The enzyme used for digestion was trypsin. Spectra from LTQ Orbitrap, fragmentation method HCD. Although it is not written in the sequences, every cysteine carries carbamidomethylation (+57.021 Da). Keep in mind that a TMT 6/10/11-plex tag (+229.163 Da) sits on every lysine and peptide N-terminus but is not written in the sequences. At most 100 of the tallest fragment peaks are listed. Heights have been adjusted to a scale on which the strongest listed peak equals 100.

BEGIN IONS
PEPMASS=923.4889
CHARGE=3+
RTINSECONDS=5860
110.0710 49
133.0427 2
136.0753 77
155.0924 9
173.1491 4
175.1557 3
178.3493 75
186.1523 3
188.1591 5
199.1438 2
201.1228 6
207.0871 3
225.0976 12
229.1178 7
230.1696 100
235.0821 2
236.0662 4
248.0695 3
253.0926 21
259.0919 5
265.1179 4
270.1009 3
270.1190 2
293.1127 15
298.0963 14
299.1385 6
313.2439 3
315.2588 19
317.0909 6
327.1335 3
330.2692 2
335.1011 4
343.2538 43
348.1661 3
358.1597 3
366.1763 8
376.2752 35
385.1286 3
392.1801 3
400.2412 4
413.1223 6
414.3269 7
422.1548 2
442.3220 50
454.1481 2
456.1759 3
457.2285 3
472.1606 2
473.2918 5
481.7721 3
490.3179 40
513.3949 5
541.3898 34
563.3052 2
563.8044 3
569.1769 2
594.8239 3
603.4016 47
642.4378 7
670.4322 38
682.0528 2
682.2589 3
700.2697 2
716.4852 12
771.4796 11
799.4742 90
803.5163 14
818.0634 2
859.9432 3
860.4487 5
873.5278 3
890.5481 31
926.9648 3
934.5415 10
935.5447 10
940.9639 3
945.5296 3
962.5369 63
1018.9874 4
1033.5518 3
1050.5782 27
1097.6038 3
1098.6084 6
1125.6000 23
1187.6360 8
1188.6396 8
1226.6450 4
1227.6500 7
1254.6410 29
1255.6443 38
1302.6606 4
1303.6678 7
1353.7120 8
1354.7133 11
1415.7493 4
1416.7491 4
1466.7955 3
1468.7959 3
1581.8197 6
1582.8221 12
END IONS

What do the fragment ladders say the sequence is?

Neutral mass 2767.445 Da (precursor m/z 923.4889, 3+).

The y-ion series, read from the C-terminus, with a start of 19.018 (water plus a proton):
y1 376.2752: +357.2574 = K(+229.16)
y2 490.3179: +114.0427 = N
y3 603.4016: +113.0837 = L/I
y4 716.4852: +113.0836 = L/I
y5 803.5163: +87.0311 = S
y6 890.5481: +87.0318 = S
y7 1050.5782: +160.0301 = C(+57.02)
y8 1187.6360: +137.0578 = H
y9 1302.6606: +115.0246 = D
y10 1415.7493: +113.0887 = L/I
From: last y ion; to: whole peptide (MH+); difference: 1352.70 = an unresolved gap

b series read N-terminus first; origin at a proton (1.007):
b1 343.2538: +342.2465 = L/I with the terminal +229.16
b2 442.3220: +99.0682 = V
b3 541.3898: +99.0678 = V
b4 670.4322: +129.0424 = E
b5 799.4742: +129.0420 = E
b6 962.5369: +163.0627 = Y
b7 1125.6000: +163.0631 = Y
b8 1254.6410: +129.0410 = E
b9 1353.7120: +99.0710 = V
b10 1466.7955: +113.0835 = L/I
b11 1581.8197: +115.0242 = D

The match is the peptide LVVEEYYEVLDHCSSILNK. Its calculated mass is 2767.451 Da. These steps cannot tell L from I.

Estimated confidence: confident, 99%
Fragment annotation:
376.2752	y1
490.3179	y2
603.4016	y3
716.4852	y4
803.5163	y5
890.5481	y6
1050.5782	y7
1187.6360	y8
1302.6606	y9
1415.7493	y10
343.2538	b1
442.3220	b2
541.3898	b3
670.4322	b4
799.4742	b5
962.5369	b6
1125.6000	b7
1254.6410	b8
1353.7120	b9
1466.7955	b10
1581.8197	b11
859.9432	b12(2+)
473.2918	y2-NH3
873.5278	y6-NH3
1033.5518	y7-NH3
315.2588	a1
414.3269	a2
513.3949	a3
642.4378	a4
771.4796	a5
934.5415	a6
1097.6038	a7
1226.6450	a8
199.1438	int. VV
201.1228	int. SI
225.0976	int. DH-CO
229.1178	int. VE
248.0695	int. CS
253.0926	int. DH
259.0919	int. EE
265.1179	int. EY-CO
270.1009	int. HC-CO
293.1127	int. EY
298.0963	int. HC
299.1385	int. YY-CO
317.0909	int. CSS-H2O
327.1335	int. YY
335.1011	int. CSS
358.1597	int. VEE
366.1763	int. LDH
385.1286	int. HCS
392.1801	int. YEV
413.1223	int. DHC
422.1548	int. EEY
456.1759	int. EYY
457.2285	int. VVEE
472.1606	int. HCSS
110.0710	immonium H
133.0427	immonium C(cam)
136.0753	immonium Y
230.1696	whole tag
860.4487	b12(2+) isotope
935.5447	a6 isotope
1188.6396	y8 isotope
1255.6443	b8 isotope
1354.7133	b9 isotope
1416.7491	y10 isotope
1582.8221	b11 isotope